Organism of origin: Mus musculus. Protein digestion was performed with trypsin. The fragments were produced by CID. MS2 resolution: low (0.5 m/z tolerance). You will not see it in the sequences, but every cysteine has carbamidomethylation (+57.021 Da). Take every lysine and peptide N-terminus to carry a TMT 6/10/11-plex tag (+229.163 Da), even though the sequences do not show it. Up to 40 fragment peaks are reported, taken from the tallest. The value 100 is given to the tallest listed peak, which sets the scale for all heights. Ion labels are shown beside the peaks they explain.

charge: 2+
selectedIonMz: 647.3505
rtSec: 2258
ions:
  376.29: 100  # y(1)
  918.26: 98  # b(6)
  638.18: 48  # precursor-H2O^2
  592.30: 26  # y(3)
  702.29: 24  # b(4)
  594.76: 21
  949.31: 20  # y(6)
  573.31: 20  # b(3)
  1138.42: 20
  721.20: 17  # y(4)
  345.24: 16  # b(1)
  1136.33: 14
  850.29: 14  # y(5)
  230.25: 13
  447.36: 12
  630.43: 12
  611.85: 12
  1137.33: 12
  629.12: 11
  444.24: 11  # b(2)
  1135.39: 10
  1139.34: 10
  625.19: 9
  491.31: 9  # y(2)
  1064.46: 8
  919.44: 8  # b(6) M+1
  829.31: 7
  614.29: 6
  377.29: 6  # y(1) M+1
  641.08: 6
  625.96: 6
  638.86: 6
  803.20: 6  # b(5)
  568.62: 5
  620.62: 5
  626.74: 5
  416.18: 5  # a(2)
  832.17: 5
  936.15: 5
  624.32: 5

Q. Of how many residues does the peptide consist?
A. Its length is 7 residues.

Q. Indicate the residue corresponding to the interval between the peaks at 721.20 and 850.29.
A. Difference 129.09, in line with glutamate (E) (residue mass 129.04).

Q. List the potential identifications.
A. DVEETDK
Probability correct: 99%
Other candidates: none

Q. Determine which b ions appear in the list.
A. b1, b2, b3, b4, b5 and b6.

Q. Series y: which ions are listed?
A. y1, y2, y3, y4, y5 and y6.

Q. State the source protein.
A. Protocadherin-19 (Pcdh19, Q80TF3), residues 792 to 798.